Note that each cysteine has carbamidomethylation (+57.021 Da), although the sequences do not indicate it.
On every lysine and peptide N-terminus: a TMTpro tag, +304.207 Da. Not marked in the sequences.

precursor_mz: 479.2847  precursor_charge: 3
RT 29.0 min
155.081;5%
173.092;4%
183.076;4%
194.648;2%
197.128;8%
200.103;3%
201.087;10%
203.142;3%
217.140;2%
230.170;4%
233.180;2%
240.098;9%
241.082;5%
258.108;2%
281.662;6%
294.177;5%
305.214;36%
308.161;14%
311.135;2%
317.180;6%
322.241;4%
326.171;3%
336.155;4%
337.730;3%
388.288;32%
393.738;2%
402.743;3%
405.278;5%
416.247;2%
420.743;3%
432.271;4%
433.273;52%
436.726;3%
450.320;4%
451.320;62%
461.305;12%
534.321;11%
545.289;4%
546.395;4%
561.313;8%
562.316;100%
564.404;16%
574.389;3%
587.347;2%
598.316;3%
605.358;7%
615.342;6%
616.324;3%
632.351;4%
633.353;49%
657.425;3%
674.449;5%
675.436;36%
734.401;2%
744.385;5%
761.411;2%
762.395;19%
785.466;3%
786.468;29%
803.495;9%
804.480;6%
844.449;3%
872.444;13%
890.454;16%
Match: no confident match
Measured neutral mass: 1434.832 Da

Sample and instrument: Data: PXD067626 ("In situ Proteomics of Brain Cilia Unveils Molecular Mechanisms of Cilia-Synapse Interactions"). Origin (species): Mus musculus. Recorded for this sample: extract: streptavidin-enriched biotinylated proteins; fraction: fraction 3. For digestion, trypsin was used. These are HCD spectra.